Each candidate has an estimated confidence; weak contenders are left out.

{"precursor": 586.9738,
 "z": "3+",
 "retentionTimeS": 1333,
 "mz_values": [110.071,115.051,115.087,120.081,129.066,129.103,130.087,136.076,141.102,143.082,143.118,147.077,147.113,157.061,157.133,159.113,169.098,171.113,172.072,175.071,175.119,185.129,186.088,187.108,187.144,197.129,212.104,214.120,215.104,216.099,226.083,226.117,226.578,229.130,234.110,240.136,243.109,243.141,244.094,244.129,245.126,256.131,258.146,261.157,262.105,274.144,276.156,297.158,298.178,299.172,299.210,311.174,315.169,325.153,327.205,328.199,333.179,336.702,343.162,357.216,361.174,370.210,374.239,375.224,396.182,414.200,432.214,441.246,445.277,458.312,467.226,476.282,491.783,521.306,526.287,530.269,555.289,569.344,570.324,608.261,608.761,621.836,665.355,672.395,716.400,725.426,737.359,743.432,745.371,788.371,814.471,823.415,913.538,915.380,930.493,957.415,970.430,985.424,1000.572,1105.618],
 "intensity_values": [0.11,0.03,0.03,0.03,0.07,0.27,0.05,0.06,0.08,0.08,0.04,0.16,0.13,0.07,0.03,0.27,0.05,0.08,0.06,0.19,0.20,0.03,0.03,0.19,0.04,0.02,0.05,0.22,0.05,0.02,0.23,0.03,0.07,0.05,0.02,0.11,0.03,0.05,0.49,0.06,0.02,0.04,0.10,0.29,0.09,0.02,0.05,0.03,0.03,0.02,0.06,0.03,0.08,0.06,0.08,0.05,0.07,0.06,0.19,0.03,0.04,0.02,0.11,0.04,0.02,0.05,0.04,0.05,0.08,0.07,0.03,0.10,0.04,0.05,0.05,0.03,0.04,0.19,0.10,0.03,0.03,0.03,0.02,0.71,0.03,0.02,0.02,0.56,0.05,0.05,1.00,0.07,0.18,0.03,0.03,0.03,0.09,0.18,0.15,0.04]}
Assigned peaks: y_1 +K = 147.113, y_10 = 1105.618, y_11++ +H = 621.836, y_12++ +S = 665.355, y_13++ +C(+57.02) = 745.371, y_14+++ +V = 530.269, y_15++ +G = 823.415, b_2 +LG = 171.113, y_1-H2O = 129.103, y_1-NH3 = 130.087, a_2 = 143.118, H immonium = 110.071, Y immonium = 136.076
Peptide candidates:
1. LGVC(+57.02)SHGDVIYRPSAK - high
PTMs: carbamidomethylation on C4; Molecular formula: C76H123N23O23S; Error: +6.4 ppm; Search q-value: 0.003
Another precursor seems to contribute: SSSVAAPVTVEK (2+), giving b_2 = 175.071, b_3 = 262.105, y_2 = 276.156, b_4 = 361.174, y_3 = 375.224, b_5 = 432.214, y_6 = 672.395, y_7 = 743.432, y_8 = 814.471, y_9 = 913.538, y_10 = 1000.572

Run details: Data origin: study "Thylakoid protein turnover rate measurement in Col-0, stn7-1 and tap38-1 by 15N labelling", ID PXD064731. Sample organism: Arabidopsis thaliana. Experimental condition: strain: Col-0; genotype: wild type; treatment: 15N metabolic labelling. Peptides were produced with trypsin as the protease. Acquisition: HCD on Orbitrap Exploris 240.